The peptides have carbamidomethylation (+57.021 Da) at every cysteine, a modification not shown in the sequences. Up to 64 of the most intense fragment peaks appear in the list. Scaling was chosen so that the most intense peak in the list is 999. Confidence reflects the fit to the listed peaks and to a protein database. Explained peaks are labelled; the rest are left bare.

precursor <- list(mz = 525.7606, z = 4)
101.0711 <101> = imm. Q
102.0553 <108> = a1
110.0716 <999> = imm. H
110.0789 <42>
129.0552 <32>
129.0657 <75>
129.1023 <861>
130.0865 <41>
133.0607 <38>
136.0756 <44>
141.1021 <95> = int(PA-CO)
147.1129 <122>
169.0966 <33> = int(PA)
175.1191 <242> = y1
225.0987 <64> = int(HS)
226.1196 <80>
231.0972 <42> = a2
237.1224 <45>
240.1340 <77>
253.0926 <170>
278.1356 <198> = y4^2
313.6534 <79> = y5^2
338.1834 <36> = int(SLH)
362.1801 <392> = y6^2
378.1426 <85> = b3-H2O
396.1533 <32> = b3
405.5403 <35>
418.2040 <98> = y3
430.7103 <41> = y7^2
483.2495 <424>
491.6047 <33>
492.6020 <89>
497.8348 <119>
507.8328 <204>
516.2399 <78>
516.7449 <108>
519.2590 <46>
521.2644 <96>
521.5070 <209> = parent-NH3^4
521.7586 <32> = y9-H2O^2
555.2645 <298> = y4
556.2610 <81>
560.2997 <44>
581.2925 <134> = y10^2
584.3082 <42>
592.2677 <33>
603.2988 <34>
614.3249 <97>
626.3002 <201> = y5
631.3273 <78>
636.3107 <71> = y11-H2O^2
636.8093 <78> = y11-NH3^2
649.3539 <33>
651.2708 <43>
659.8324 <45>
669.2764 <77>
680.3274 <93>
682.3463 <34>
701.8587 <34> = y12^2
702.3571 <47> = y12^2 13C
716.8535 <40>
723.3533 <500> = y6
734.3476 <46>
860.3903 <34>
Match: EEHSSKLQTSLHPAHQDR
Probability: 99%
Modifications: none
Monoisotopic mass: 2099.0144 Da
Precursor error: -0.5 ppm
Bonds covered: 9 of 17
Organism: Homo sapiens
Stretches of unproven order: E1-H3, S4-K6, L7-Q8, T9-L11, Q16-D17

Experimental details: The sample analysed here came from Homo sapiens. Conditions of this sample: material: ejaculated spermatozoa. Digestion protease: trypsin. Acquired with HCD fragmentation.